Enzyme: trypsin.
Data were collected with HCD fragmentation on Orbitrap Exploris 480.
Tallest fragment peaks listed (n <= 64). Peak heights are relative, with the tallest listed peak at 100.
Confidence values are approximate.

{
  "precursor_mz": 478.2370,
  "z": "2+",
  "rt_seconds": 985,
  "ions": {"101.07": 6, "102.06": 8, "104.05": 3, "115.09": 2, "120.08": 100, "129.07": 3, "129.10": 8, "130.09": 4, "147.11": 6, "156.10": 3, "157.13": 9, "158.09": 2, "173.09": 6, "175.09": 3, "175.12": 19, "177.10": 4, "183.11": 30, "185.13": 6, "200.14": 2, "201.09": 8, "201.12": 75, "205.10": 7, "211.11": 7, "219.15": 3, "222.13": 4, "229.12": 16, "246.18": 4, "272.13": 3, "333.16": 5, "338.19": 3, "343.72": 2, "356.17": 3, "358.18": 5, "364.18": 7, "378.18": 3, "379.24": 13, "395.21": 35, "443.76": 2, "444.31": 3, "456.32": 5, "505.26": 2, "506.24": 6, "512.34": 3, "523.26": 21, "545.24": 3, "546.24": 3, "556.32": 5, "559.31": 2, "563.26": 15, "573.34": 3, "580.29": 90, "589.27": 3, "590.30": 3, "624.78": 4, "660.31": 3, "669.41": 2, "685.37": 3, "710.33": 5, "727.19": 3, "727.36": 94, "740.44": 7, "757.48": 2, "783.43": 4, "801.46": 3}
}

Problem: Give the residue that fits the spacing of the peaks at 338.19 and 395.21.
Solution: The separation is 57.02, consistent with glycine (G) at residue mass 57.02.

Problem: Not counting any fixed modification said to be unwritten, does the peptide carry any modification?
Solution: No modifications to list.

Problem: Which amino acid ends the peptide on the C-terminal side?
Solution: Arginine, i.e. R.

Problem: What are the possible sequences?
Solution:
- EVFGQGYR	99%

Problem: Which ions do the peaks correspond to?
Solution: 101.07 = imm(Q), 102.06 = a(1), 120.08 = imm(F), 158.09 = y(1)-NH3, 175.12 = y(1), 177.10 = FG-CO internal, 201.12 = a(2), 205.10 = FG internal, 211.11 = b(2)-H2O, 229.12 = b(2), 333.16 = FGQ internal, 338.19 = y(2), 358.18 = b(3)-H2O, 364.18 = y(6)^2+, 378.18 = y(3)-NH3, 395.21 = y(3), 505.26 = y(4)-H2O, 506.24 = y(4)-NH3, 523.26 = y(4), 563.26 = y(5)-NH3, 580.29 = y(5), 710.33 = y(6)-NH3, 727.36 = y(6)

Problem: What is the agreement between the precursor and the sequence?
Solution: Using the theoretical m/z of 478.2352, one obtains an error of +3.7 ppm.

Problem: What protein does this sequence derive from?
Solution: Uncharacterized protein (C3Y92_19740, A0A4P6I5J0, Solidesulfovibrio carbinolicus), residues 185 to 192.